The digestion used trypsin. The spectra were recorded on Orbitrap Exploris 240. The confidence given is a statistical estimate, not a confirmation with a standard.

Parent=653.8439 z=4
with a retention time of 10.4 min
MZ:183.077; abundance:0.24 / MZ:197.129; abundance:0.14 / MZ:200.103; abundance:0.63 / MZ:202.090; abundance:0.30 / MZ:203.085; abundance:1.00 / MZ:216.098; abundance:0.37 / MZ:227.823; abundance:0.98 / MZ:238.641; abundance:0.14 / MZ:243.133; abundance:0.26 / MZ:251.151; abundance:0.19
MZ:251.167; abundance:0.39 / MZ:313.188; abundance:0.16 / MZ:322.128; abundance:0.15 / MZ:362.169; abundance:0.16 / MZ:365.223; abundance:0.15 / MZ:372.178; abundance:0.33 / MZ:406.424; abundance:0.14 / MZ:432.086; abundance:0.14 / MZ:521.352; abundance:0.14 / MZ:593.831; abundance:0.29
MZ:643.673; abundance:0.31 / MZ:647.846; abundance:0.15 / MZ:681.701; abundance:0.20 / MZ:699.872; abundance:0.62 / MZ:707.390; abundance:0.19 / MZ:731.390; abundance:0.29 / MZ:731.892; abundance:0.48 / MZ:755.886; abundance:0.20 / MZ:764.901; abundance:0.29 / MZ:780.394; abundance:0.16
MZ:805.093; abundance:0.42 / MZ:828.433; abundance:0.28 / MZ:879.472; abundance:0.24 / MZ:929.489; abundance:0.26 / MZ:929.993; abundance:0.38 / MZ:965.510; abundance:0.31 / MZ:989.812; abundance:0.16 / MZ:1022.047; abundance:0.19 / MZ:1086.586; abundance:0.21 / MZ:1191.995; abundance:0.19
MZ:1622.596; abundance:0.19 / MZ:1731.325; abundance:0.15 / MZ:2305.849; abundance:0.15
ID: AQLEEIATTKEPDLTGADLDARVR (90%)
Chemical formula: C110H186N32O41 | Theoretical neutral mass: 2611.3453 Da | Error: +0.4 ppm | Share of listed intensity explained: 39% | Cleavages seen: 10 of 23 | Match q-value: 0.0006 | Neutral mass: 2611.346 Da
Peak identities:
251.17 y4++
365.22 y6++
593.83 y11++
699.87 y13++
828.43 y15++
929.49 y17++
643.67 y18+++
805.09 y22+++
200.10 b2
313.19 b3
780.39 b22+++
755.89 y14-NH3++
183.08 b2-NH3
372.18 internal LEE
929.99 y17++ iso1